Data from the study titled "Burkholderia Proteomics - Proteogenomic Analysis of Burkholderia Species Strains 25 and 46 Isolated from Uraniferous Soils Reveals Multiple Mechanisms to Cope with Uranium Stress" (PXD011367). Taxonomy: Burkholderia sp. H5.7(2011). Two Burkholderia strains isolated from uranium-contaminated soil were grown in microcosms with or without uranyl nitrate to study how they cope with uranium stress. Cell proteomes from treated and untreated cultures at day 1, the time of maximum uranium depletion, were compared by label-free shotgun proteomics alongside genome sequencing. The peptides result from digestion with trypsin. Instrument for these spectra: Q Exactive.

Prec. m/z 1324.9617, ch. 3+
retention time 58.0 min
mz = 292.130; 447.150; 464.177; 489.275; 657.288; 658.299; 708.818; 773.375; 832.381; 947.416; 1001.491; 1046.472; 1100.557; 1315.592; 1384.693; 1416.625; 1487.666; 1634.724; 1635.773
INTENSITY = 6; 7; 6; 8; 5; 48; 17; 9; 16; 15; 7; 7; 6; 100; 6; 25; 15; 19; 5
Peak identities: y4 (489.275) | y7 +NND (832.381) | y8 +D (947.416) | y9 +V (1046.472) | y12 +PGD (1315.592) | y12^2 (658.299) | y13 +T (1416.625) | y13^2 (708.818) | y14 +A (1487.666) | y15 +F (1634.724) | b2 +QY (292.130) | b3 +D[+57.0215] (464.177) | b6 +PIV (773.375) | b8 +DL (1001.491) | b9 +V (1100.557) | b12 +QGV (1384.693) | b3-17 (447.150) | b5-17 (657.288)
Top hit: QYD[+57.0215]PIVDLVQGVTADNYFGSVFATPGDVDNNDNSLR (prob. 25%); else [+57.0215]-QYDPIVDLVQGVTADNYFGSVFATPGDVDNNDNSLR (prob. 10%)
Precursor neutral mass: 3971.863 Da